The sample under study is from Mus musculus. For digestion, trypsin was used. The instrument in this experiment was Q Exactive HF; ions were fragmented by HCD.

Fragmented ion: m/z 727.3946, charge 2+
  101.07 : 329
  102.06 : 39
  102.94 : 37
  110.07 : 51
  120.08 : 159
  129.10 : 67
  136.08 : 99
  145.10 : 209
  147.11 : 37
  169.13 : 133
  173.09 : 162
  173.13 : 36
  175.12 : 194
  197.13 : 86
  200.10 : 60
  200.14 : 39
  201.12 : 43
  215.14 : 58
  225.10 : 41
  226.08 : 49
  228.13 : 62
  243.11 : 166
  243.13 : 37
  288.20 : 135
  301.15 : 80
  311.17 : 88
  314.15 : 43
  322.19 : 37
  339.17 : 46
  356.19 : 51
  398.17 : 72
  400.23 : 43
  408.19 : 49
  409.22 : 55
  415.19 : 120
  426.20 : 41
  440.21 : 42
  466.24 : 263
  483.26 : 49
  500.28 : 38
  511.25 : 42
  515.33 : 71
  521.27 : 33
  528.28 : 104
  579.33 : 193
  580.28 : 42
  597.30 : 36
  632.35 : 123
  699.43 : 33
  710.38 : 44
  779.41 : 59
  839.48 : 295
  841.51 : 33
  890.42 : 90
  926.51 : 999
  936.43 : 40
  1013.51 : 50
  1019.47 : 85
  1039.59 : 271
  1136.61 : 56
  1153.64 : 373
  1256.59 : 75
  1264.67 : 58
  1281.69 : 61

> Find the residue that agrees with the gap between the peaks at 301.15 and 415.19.
The spacing comes out at 114.04. That corresponds to asparagine (N), residue mass 114.04.

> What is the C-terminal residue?
R = arginine.

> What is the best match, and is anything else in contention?
TAQNLSIFLGSFR
Reliability: 99%
Alternative assignments: none close

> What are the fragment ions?
175.12 = y1, 322.19 = y2, 409.22 = y3, 466.24 = y4, 579.33 = y5, 839.48 = y7, 926.51 = y8, 1039.59 = y9, 1153.64 = y10, 1281.69 = y11, 173.09 = b2, 301.15 = b3, 415.19 = b4, 528.28 = b5, 1136.61 = y10-NH3, 1264.67 = y11-NH3, 632.35 = y11-H2O^2+, 398.17 = b4-NH3, 511.25 = b5-NH3, 597.30 = b6-H2O, 710.38 = b7-H2O, 145.10 = a2, 500.28 = a5, 173.13 = int LS-CO, 200.10 = int AQ, 200.14 = int NL-CO, 201.12 = int LS, 228.13 = int NL, 243.11 = int QN, 314.15 = int AQN, 356.19 = int QNL, 101.07 = imm Q, 120.08 = imm F

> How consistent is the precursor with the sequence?
The calculated m/z is 727.3935, so the error is +1.5 ppm.